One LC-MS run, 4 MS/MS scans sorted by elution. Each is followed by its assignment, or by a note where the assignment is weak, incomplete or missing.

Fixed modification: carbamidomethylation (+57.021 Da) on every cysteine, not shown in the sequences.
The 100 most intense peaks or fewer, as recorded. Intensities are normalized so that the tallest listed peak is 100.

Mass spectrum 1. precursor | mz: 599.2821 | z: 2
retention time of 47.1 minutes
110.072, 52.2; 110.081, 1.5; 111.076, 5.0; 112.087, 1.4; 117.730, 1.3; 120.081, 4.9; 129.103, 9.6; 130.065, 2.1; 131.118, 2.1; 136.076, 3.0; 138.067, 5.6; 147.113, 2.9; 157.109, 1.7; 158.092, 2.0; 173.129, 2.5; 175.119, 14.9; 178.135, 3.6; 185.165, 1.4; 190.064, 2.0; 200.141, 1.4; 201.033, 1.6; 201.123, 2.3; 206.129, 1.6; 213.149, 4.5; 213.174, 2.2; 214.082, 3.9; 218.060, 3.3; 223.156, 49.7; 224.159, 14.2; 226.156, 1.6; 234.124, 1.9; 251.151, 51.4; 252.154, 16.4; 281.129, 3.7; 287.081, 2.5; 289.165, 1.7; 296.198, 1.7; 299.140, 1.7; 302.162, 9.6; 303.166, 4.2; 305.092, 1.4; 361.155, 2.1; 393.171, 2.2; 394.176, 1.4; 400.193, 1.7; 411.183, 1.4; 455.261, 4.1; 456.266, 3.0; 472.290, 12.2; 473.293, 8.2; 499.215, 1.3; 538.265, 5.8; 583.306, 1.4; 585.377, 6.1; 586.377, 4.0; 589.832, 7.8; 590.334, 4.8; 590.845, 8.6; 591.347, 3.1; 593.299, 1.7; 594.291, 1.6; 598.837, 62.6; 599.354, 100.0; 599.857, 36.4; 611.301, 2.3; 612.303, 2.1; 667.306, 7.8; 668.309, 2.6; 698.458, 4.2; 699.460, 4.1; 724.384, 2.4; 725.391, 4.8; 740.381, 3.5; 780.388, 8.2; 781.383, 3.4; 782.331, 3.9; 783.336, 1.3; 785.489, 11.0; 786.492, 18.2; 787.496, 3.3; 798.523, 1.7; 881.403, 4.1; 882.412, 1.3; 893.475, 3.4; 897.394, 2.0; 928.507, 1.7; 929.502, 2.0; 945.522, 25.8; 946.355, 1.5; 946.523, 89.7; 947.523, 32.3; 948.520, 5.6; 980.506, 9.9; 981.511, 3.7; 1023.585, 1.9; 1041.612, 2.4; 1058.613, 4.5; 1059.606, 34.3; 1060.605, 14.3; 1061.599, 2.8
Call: GCSLLEAYER
Confidence in the match: 90%
Other candidates: none found
Species: Danio rerio
Order not shown by the fragments: G1-C2, A7-E9
Fragment matches:
immonium R-NH3: 112.087
immonium Y: 136.076
y1-H2O: 157.109
y1-NH3: 158.092
y1: 175.119
a2: 190.064
b2: 218.060
b3-H2O: 287.081
b3: 305.092
y4: 538.265
y5: 667.306
y5 13C: 668.309
y6: 780.388
y7: 893.475
y8: 980.506
y8 13C: 981.511

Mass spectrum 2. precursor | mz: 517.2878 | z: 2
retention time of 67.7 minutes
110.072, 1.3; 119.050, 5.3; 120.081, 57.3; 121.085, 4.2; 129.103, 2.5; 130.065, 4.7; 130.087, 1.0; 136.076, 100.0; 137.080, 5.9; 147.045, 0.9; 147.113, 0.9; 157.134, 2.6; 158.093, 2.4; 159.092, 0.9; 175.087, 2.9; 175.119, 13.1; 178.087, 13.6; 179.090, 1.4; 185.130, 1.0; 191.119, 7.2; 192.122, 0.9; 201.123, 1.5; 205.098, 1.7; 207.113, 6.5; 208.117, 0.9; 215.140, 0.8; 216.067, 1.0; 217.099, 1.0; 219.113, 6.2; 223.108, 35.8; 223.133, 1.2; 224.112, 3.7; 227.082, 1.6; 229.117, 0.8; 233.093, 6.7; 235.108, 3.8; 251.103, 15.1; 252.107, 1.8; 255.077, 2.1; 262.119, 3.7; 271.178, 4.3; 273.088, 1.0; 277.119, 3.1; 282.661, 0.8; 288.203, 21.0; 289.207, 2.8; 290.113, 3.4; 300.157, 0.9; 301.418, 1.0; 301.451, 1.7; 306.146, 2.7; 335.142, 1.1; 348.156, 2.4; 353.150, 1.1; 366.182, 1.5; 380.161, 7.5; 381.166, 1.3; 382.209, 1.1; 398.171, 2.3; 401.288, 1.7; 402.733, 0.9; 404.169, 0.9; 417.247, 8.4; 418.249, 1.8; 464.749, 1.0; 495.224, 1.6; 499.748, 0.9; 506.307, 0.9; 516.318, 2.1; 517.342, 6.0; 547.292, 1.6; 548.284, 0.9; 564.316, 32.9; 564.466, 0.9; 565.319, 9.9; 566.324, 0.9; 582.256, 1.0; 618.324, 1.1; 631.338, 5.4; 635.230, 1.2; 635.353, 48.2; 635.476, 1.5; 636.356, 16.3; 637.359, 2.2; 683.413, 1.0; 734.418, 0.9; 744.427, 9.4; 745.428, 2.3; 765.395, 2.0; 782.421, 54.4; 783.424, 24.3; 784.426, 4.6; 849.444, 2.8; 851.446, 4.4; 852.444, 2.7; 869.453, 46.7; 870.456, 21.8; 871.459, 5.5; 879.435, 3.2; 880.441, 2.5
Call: ALDIDFAIR
Confidence in the match: 60%
Other candidates: none found
Fragment matches:
immonium F: 120.081
immonium F 13C: 121.085
a2: 157.134
y1-NH3: 158.093
y1: 175.119
b2: 185.130
y2-NH3: 271.178
y2: 288.203
y2 13C: 289.207
b3: 300.157
y4: 506.307
y6: 734.418
y7: 849.444
Probable co-eluting peptide: YSFAFELR [z=2] - b2 251.103, b3 398.171, y3 417.247, y4 564.316, y5 635.353, y6 782.421, y7 869.453

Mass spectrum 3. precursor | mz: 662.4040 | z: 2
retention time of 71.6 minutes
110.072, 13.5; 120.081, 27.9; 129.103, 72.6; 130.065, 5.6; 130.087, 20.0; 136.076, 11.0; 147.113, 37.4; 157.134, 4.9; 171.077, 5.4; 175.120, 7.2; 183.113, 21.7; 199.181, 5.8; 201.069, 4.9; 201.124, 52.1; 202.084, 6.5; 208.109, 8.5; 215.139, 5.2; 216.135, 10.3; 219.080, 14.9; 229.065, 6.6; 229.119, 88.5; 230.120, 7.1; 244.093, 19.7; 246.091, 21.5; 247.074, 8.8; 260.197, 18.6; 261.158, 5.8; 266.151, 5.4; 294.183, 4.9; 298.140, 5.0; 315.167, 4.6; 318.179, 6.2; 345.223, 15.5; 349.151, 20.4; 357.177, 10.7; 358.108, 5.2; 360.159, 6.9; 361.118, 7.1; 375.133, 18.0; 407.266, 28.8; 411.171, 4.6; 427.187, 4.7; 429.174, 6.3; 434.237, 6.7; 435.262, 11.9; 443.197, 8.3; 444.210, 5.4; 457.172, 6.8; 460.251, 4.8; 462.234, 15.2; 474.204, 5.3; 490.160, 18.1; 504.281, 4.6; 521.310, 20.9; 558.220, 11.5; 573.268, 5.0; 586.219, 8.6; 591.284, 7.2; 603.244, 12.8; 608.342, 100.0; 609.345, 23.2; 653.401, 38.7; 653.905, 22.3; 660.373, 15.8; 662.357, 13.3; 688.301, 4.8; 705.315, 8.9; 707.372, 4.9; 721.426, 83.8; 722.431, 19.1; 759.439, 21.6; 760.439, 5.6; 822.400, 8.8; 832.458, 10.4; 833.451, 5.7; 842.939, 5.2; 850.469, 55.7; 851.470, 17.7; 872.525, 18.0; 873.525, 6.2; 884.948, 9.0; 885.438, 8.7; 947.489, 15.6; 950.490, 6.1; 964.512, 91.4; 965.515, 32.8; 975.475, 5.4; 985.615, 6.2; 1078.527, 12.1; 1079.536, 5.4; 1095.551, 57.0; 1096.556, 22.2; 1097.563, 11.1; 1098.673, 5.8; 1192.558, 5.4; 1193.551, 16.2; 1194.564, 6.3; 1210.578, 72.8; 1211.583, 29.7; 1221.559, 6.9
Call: QPLLLVSLDGLR
Confidence in the match: 90%
Other candidates: none found
Species: Danio rerio
Order not shown by the fragments: Q1-P2, S7-L8, G10-L11
Fragment matches:
y1: 175.120
b2-H2O: 208.109
y3: 345.223
b4-NH3: 435.262
y4: 460.251
parent-H2O++: 653.401
parent-H2O++ 13C: 653.905
y6: 660.373
y7: 759.439
y7 13C: 760.439
y8: 872.525
y8 13C: 873.525
y9: 985.615
y10: 1098.673

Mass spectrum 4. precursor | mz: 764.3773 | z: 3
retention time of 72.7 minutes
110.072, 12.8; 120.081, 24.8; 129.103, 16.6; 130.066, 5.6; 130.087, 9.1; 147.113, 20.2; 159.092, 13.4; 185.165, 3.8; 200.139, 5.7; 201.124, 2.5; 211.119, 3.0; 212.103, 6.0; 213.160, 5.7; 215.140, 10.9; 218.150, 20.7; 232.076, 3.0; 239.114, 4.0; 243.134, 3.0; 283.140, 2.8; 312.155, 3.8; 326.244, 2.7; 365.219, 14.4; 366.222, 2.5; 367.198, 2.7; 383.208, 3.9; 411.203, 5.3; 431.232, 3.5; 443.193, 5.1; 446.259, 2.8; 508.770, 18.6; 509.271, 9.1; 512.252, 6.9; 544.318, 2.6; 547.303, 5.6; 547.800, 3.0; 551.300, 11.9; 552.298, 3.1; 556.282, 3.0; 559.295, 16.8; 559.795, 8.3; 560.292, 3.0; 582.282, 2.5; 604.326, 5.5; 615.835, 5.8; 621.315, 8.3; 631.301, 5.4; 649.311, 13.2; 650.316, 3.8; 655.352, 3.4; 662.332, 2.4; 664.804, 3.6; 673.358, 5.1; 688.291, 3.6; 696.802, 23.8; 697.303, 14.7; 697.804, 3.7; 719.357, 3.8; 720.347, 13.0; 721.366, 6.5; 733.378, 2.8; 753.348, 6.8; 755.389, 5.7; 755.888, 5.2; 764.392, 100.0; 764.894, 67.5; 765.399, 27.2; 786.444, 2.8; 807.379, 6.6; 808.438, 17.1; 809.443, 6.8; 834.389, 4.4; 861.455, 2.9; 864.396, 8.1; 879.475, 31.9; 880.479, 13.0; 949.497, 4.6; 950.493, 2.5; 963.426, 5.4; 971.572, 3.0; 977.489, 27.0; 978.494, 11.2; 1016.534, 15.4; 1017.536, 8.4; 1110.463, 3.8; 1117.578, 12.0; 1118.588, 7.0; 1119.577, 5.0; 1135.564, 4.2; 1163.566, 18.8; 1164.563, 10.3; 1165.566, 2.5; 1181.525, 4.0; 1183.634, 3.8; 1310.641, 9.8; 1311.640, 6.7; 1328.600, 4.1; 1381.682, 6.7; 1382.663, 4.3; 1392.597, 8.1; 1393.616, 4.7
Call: ELSMLVLLPNAM[+15.9949]EDDGTGLEK
Confidence in the match: 99%
Other candidates: none found
Species: Danio rerio
Order not shown by the fragments: S3-V6, P9-A11, G18-E20
Fragment matches:
y1-H2O: 129.103
y2-NH3++: 130.066
y1-NH3: 130.087
y1: 147.113
a2: 215.140
b2: 243.134
int(PNA): 283.140
b3-H2O: 312.155
int(LVL): 326.244
int(SMLV): 431.232
b4-H2O: 443.193
y4: 446.259
y5: 547.303
b5-H2O: 556.282
y6: 604.326
b6-H2O: 655.352
y13-CH4SO++: 664.804
b6: 673.358
y13-NH3++: 688.291
y13++: 696.802
y13++ 13C: 697.303
y13++ 13C2: 697.804
y7: 719.357
y20+++: 721.366
y14++: 753.348
b7: 786.444
y8: 834.389
y9: 963.426
y10: 1110.463
y13-CH4SO: 1328.600
y13: 1392.597

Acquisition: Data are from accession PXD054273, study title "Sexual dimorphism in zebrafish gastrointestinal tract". The sample comes from Danio rerio. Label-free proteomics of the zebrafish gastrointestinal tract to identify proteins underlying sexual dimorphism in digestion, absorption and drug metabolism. Sample conditions: material: gastrointestinal tract. The protease here was trypsin. Fragmentation by HCD; spectra measured on Q Exactive HF.